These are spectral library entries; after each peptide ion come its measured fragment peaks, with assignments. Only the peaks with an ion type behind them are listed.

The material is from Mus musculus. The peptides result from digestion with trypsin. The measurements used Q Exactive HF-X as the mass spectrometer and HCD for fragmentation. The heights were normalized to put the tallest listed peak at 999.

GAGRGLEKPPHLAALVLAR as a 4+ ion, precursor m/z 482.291
175.119 359 y1
246.156 219 y2
359.240 887 y3
367.535 158 b11+++
405.231 107 b12+++
428.911 145 b13+++
458.308 684 y4
550.802 999 b11++
571.395 294 y5
579.362 162 y11++
607.338 112 b12++
641.338 305 b7
642.437 359 y6
642.864 124 b13++
678.383 459 b14++
713.467 474 y7
734.921 315 b15++
826.557 117 y8
Assignment confidence: almost certain

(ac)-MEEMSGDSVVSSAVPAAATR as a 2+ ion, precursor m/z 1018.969
174.058 49 b1
175.119 38 y1
259.092 141 int. EE
260.090 24 int. SGD
276.167 30 y2
303.101 113 b2
347.204 71 y3
391.128 41 int. MSGD
418.244 27 y4
432.143 444 b3
563.184 235 b4
569.307 42 y6-NH3
586.331 999 y6
650.215 167 b5
685.401 154 y7
689.226 50 b6-H2O
756.438 102 y8
804.249 23 b7-H2O
822.265 47 b7
843.468 143 y9
891.284 68 b8-H2O
909.294 72 b8
930.500 343 y10
990.353 108 b9-H2O
1029.569 428 y11
1107.424 26 b10
1128.640 82 y12
1215.671 90 y13
1330.699 35 y14
1387.719 76 y15
1474.751 88 y16
Assignment confidence: almost certain

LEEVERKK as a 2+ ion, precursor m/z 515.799
84.045 51 E-H2O immonium
84.082 593 K-NH3 immonium
86.097 317 L/I immonium
101.108 69 K immonium
102.056 67 E immonium
129.103 999 y1-H2O
130.087 132 y1-NH3
147.113 273 y1
215.140 404 a2
243.134 291 b2
275.207 48 y2
372.178 89 b3
385.726 53 y6-H2O++
394.735 117 y6++
431.309 51 y3
450.250 93 y7-H2O++
459.255 147 y7++
560.350 85 y4
659.428 90 y5
788.468 226 y6
917.490 56 y7
Assignment confidence: almost certain